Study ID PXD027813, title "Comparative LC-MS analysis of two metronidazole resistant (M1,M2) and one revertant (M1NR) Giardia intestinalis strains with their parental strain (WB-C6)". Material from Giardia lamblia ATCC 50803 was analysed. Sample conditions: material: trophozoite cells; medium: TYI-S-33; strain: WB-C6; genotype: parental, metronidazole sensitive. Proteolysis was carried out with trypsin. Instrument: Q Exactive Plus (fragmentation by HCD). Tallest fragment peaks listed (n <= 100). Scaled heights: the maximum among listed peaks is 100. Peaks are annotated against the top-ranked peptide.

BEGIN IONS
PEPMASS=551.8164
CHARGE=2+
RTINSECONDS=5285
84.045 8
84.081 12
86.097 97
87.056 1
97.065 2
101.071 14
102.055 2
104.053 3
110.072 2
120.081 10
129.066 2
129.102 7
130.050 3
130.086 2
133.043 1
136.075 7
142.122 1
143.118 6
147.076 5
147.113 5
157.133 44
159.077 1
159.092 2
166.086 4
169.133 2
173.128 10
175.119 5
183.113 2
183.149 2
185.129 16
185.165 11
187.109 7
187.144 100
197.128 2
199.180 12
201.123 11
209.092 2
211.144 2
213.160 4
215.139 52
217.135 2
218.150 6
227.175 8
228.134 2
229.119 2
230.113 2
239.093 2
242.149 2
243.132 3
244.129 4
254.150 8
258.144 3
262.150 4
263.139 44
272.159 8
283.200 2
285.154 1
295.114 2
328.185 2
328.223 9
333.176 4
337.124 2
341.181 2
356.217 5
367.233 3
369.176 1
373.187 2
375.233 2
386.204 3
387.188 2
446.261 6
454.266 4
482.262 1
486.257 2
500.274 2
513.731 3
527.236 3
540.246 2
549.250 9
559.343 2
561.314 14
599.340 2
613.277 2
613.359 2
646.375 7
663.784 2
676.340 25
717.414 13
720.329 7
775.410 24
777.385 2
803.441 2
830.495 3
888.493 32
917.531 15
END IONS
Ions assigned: y1 +R = 175.119, y2 +S = 262.150, y3 +I = 375.233, y4 +W = 561.314, y5 +D = 676.340, y6 +V = 775.410, y7 +L = 888.493, b2 +TL = 215.139, b3 +L = 328.223, b2-H2O = 197.128, a2 = 187.144, IS-CO internal = 173.128, IS-H2O internal = 183.113, LV-CO internal = 185.165, LL-CO internal = 199.180, IS internal = 201.123, LV internal = 213.160, LL internal = 227.175, LVD internal = 328.185, Imm-L/I = 86.097, Imm-W = 159.092
Likeliest peptide: TLLVDWISR
Assignment confidence: almost certain, 99%
Mods: none | Elemental formula: C51H83N13O14 | Backbone bonds with an ion: 7 of 8 | Protein: G2/mitotic-specific cyclin B (GL50803_003977, A8B940) | Residues: 92-100 | Order not shown by the fragments: T1-L2